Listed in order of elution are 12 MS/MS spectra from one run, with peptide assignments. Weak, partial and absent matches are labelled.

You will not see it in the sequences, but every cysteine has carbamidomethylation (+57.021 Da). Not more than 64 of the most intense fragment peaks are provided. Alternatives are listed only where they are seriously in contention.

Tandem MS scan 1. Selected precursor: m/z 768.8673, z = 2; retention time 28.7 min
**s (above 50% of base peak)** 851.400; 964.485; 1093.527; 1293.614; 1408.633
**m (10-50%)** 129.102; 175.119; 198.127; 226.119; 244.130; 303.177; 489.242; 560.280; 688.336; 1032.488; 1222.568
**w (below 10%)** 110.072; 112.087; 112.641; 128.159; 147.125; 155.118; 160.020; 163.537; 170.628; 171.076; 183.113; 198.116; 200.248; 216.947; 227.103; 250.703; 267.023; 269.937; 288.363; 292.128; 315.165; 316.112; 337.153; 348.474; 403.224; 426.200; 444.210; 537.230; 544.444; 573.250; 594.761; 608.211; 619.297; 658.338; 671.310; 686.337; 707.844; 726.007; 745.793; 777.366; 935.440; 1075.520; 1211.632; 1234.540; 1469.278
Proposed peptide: KDAEELYQAGEQR (confidence 0.99)
Assignments:
112.087 Imm-R-NH3
175.119 y(1)+
226.119 b(2)-H2O+
227.103 b(2)-NH3+
244.130 b(2)+
292.128 int YQ
303.177 y(2)+
315.165 b(3)+
316.112 int DAE
426.200 y(7)++
444.210 b(4)+
489.242 y(4)+
560.280 y(5)+
573.250 b(5)+
658.338 a(6)+
671.310 y(6)-NH3+
686.337 b(6)+
688.336 y(6)+
851.400 y(7)+
964.485 y(8)+
1075.520 y(9)-H2O+
1093.527 y(9)+
1222.568 y(10)+
1293.614 y(11)+
1408.633 y(12)+
Further peaks fit a co-eluting peptide: DGSDEPGTSACLNGR, 2+, precursor 768.32. Ions: y(5)+ 619.297, y(7)+ 777.366, y(9)+ 935.440, y(10)+ 1032.488

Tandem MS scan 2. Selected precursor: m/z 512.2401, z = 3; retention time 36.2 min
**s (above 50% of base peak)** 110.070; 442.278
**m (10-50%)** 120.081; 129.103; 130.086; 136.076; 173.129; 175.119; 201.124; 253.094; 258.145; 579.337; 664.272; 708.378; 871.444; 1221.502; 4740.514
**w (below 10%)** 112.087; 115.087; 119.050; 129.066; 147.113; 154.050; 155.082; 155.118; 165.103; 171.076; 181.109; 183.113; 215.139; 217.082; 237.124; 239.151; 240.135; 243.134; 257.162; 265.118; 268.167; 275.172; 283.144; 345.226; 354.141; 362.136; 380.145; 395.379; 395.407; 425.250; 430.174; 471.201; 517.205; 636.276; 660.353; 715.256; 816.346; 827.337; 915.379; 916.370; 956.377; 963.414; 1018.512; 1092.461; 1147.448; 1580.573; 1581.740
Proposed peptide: HDTYFYEHPGLR (confidence 0.99)
Assignments:
110.070 Imm-H
112.087 Imm-R-NH3
120.081 Imm-F
136.076 Imm-Y
155.082 int PG
175.119 y(1)+
217.082 int DT
237.124 int TY-CO
253.094 b(2)+
265.118 int TY
268.167 int PGL
345.226 y(3)+
354.141 b(3)+
362.136 int DTY-H2O
380.145 int DTY
425.250 y(4)-NH3+
430.174 int YEH
442.278 y(4)+
517.205 b(4)+
579.337 y(5)+
636.276 a(5)+
664.272 b(5)+
708.378 y(6)+
827.337 b(6)+
871.444 y(7)+
956.377 b(7)+
1018.512 y(8)+

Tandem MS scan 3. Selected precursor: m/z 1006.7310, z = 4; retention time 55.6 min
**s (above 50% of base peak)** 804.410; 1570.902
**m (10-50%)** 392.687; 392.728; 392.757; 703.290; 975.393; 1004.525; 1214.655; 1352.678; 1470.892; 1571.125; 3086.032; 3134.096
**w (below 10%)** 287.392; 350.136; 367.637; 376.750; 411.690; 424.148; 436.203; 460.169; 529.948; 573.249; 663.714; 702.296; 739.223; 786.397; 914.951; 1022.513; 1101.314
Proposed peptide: GETGDLELSNSGELDVEDGDAPAIHCKPISIPATVSSDK (confidence 0.60)
Assignments:
436.203 y(4)+
460.169 b(5)+
573.249 b(6)+
702.296 b(7)+
786.397 y(8)-H2O+
804.410 y(8)+
1004.525 y(10)+
1214.655 y(12)+

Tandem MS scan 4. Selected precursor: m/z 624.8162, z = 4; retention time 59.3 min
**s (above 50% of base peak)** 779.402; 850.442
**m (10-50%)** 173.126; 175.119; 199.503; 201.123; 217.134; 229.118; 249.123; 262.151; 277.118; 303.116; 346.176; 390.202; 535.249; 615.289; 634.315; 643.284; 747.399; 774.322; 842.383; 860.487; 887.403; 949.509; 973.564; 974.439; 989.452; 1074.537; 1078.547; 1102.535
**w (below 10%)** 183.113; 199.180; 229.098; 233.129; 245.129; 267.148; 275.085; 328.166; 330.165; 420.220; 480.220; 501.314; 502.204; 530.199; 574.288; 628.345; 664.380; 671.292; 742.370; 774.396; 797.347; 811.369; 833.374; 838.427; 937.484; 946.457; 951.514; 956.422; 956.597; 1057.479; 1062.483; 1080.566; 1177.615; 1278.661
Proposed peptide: YGGDHIMLSPFTVEVAPYKESR (confidence 0.90)
Assignments:
175.119 y(1)+
262.151 y(2)+
328.166 int PFT-H2O
330.165 int TVE
346.176 int PFT
390.202 y(6)++
502.204 a(5)+
530.199 b(5)+
574.288 int PFTVE
615.289 a(6)+
643.284 b(6)+
774.322 b(7)+
779.402 y(6)+
850.442 y(7)+
887.403 b(8)+
949.509 y(8)+
956.422 b(9)-H2O+
974.439 b(9)+
1078.547 y(9)+
1177.615 y(10)+
1278.661 y(11)+

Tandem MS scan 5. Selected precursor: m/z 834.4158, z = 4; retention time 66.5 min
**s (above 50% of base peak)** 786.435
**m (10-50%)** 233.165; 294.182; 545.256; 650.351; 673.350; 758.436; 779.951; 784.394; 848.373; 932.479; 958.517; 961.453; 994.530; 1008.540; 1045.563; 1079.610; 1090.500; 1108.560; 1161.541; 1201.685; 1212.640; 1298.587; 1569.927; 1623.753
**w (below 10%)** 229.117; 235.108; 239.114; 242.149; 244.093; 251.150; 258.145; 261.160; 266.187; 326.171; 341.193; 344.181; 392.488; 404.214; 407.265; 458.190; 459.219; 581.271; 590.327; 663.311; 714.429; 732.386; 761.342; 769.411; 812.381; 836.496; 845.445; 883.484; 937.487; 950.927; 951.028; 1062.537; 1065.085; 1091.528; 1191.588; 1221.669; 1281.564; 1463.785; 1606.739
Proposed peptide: KISDTQLPPVLQDFEPDLHAELSQNDQEK (confidence 0.90)
Assignments:
229.117 int DL
242.149 int QL
244.093 int QD
251.150 int LH
258.145 y(2)-H2O+
294.182 int PPV
326.171 int PDL
404.214 y(3)+
407.265 int LPPV
581.271 y(10)++
650.351 int PPVLQD
663.311 int PDLHAE
673.350 b(6)+
758.436 a(7)+
761.342 y(6)+
769.411 b(7)-NH3+
786.435 b(7)+
812.381 y(14)++
848.373 y(7)+
883.484 b(8)+
961.453 y(8)+
1079.610 b(10)+
1090.500 y(9)+
1161.541 y(10)+
1281.564 y(11)-NH3+
1298.587 y(11)+
1606.739 y(14)-NH3+
1623.753 y(14)+
Further peaks fit a co-eluting peptide: LFDSSDCTLLEINPISQDIHGK, 3+, precursor 834.75. Ions: b(2)+ 261.160, y(3)+ 341.193, y(7)+ 784.394, y(9)+ 994.530, y(13)+ 1463.785

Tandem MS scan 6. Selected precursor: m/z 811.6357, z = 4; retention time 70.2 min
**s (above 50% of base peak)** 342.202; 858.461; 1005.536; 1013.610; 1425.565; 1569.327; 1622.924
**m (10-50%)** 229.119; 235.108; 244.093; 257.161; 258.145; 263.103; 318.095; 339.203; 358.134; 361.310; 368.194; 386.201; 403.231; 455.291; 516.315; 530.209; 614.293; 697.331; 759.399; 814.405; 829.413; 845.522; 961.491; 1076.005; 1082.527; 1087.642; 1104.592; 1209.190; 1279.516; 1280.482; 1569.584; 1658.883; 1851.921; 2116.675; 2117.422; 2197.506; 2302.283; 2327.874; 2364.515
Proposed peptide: SITSDYHMDNNFPPNTGFTVFVNEIQQK (confidence 0.90)
Assignments:
257.161 y(2)-H2O+
258.145 y(2)-NH3+
386.201 y(3)-NH3+
403.231 y(3)+
516.315 y(4)+
614.293 int PPNTGF
759.399 y(6)+
858.461 y(7)+
1005.536 y(8)+
1104.592 y(9)+
1425.565 b(12)+

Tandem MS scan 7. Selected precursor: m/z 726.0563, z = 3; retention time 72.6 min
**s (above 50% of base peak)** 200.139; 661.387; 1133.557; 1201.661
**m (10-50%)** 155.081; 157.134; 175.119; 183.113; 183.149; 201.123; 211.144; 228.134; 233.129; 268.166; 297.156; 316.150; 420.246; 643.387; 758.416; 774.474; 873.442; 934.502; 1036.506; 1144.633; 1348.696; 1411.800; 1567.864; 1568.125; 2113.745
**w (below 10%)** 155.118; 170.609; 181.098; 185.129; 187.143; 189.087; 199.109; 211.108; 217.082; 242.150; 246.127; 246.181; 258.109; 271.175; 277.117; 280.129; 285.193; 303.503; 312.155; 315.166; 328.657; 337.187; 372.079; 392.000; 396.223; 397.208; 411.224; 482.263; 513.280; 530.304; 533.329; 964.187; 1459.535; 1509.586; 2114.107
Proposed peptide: NISVYTSPIGPLCLGALSSVK (confidence 0.90)
Assignments:
155.081 int GP
157.134 int AL-CO
183.113 int IS-H2O
183.149 int PI-CO
185.129 int AL
189.087 int TS
200.139 a(2)+
201.123 int IS
211.108 b(2)-NH3+
211.144 int PI
228.134 b(2)+
242.150 int LGA
246.181 y(2)+
268.166 int PIG
297.156 b(3)-H2O+
315.166 b(3)+
396.223 b(4)-H2O+
397.208 b(4)-NH3+
420.246 y(4)+
533.329 y(5)+
661.387 y(7)+
774.474 y(8)+
934.502 y(9)+
1144.633 y(11)+
1201.661 y(12)+
1411.800 y(14)+

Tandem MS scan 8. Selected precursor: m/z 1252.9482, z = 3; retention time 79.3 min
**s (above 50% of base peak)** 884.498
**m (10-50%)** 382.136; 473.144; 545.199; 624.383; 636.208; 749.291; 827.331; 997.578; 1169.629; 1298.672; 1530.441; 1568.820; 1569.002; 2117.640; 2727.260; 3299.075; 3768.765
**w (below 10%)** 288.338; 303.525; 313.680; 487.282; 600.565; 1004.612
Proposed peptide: (pyro)-QSNCYIYPHLYPIHDLSLNFEGDIPYPPAAIR (confidence 0.90)
Assignments:
473.144 b(4)+
624.383 y(6)+
636.208 b(5)+
749.291 b(6)+
884.498 y(8)+
997.578 y(9)+
1169.629 y(11)+
1298.672 y(12)+

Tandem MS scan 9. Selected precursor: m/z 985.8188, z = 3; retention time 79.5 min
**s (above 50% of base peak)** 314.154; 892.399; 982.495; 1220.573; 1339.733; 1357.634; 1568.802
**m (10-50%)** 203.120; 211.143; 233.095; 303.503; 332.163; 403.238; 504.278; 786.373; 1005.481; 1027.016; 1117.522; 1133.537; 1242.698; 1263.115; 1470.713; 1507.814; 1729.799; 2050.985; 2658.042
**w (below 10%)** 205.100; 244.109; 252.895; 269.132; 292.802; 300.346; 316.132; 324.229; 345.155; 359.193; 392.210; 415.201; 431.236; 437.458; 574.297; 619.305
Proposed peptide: VTMVTGWEPILEELHSQLGSEDESLR (confidence 0.90)
Assignments:
205.100 int TM-CO
211.143 int PI
233.095 int TM
244.109 int GW
314.154 b(3)-H2O+
324.229 int PIL
332.163 b(3)+
345.155 int TGW
403.238 a(4)+
431.236 b(4)+
504.278 y(4)+
619.305 y(5)+
892.399 y(8)+
1005.481 y(9)+
1133.537 y(10)+
1220.573 y(11)+
1263.115 y(22)++
1357.634 y(12)+
1470.713 y(13)+

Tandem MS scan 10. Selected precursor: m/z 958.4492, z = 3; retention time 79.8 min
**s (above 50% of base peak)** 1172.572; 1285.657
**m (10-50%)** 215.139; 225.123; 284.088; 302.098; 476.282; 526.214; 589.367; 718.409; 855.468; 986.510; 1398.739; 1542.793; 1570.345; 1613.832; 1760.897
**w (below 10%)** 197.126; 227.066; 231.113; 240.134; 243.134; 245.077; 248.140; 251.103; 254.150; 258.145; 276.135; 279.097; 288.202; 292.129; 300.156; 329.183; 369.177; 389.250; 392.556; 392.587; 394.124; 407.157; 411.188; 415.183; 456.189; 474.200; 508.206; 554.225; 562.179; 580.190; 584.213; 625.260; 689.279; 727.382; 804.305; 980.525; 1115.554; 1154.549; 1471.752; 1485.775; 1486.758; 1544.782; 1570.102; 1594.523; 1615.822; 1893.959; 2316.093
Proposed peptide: ELGEDYDYQFAGSLLGEMHEISTLR (confidence 0.99)
Assignments:
215.139 a(2)+
225.123 b(2)-H2O+
227.066 int ED-H2O
240.134 int GSL-H2O
243.134 b(2)+
245.077 int ED
248.140 int QF-CO
251.103 int DY-CO
258.145 int GSL
276.135 int QF
279.097 int DY
284.088 int GED-H2O
288.202 y(2)+
292.129 int YQ
300.156 b(3)+
302.098 int GED
329.183 int AGSL
389.250 y(3)+
394.124 int DYD
407.157 int DYQ
411.188 b(4)-H2O+
415.183 int LGED
476.282 y(4)+
526.214 b(5)-H2O+
554.225 int DYQF
589.367 y(5)+
689.279 b(6)-H2O+
718.409 y(6)+
804.305 b(7)-H2O+
855.468 y(7)+
986.510 y(8)+
1115.554 y(9)+
1172.572 y(10)+
1285.657 y(11)+
1398.739 y(12)+
1485.775 y(13)+
1542.793 y(14)+
1613.832 y(15)+
1760.897 y(16)+

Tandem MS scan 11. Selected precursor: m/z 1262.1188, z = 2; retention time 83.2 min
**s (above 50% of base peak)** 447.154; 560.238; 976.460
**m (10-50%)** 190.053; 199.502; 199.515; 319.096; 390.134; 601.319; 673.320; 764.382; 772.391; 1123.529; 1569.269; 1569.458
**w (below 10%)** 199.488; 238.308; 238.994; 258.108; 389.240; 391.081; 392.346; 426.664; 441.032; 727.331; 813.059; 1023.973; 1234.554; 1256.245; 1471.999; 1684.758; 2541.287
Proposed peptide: (ac)-M(ox)EAGLLVSAQTLQFPDYPDIEK (confidence 0.99)
Assignments:
190.053 b(1)+
258.108 int EAG
319.096 b(2)+
389.240 y(3)+
390.134 b(3)+
447.154 b(4)+
560.238 b(5)+
601.319 y(5)+
673.320 b(6)+
764.382 y(6)+
772.391 b(7)+
976.460 y(8)+
1123.529 y(9)+
1234.554 y(10)-NH3+

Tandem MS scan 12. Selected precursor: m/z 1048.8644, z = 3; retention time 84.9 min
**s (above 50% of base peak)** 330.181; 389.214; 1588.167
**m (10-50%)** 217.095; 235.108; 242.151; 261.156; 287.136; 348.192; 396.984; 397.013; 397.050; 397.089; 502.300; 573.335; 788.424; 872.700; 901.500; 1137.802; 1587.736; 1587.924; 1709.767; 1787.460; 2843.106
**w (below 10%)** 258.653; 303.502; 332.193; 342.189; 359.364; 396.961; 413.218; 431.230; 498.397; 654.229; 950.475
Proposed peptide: FSLLTGQTEFGDTVDRFDLTLSQALGAGGK (confidence 0.90)
Assignments:
217.095 b(2)-H2O+
235.108 b(2)+
242.151 int ALG
261.156 y(3)+
287.136 int TGQ
330.181 b(3)-H2O+
332.193 y(4)+
348.192 b(3)+
389.214 y(5)+
502.300 y(6)+
573.335 y(7)+
788.424 y(9)+

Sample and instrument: The material is from Schistosoma mansoni. The sample: material: esophageal fragment; time: adult, 45 days after mouse infection. Digestion of the proteins employed trypsin.